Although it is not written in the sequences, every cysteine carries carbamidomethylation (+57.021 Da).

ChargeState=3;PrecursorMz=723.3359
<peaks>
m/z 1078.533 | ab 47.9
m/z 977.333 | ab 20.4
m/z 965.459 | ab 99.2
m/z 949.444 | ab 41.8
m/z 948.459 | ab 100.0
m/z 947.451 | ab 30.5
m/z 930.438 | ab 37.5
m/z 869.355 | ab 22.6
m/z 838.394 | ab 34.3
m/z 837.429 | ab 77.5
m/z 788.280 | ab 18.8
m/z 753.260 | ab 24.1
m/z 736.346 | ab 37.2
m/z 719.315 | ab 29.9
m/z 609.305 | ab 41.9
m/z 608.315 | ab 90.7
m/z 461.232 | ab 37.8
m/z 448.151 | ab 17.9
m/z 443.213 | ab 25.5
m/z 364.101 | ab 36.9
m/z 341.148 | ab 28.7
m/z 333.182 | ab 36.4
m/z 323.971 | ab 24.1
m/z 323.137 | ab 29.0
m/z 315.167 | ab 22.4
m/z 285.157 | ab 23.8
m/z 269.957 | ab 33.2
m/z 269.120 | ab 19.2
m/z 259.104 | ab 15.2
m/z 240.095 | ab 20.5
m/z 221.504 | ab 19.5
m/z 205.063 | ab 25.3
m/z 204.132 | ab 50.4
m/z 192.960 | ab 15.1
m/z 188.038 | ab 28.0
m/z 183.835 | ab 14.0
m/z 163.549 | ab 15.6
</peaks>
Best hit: GM[Oxidation]QDTEGAGNLIQTQFQEGK
Reliability: high, 90%
Runners-up: none
Mods: oxidation on M2 | Formula: C89H142N26O35S | Theoretical neutral mass: 2166.9852 Da | Explained intensity: 51% | Cleavages seen: 9 of 19 | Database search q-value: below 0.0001 | Species: Streptococcus pneumoniae | Residues whose order the peaks leave open: G1-M2, Q3-D4, T5-L11, Q13-T14, G19-K20
Labelled peaks:
y2 204.132
b2 205.063
b3-CH4SO 269.120
y3-H2O 315.167
y3 333.182
y4-H2O 443.213
b4 448.151
y4 461.232
y5 608.315
y6 736.346
b8-H2O 788.280
y8-H2O 947.451
y8-NH3 948.459
y8 965.459
y9 1078.533

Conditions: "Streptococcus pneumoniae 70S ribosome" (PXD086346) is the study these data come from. The sample is from Streptococcus pneumoniae TIGR4. The proteins were cleaved with trypsin. Instrument = Q Exactive HF.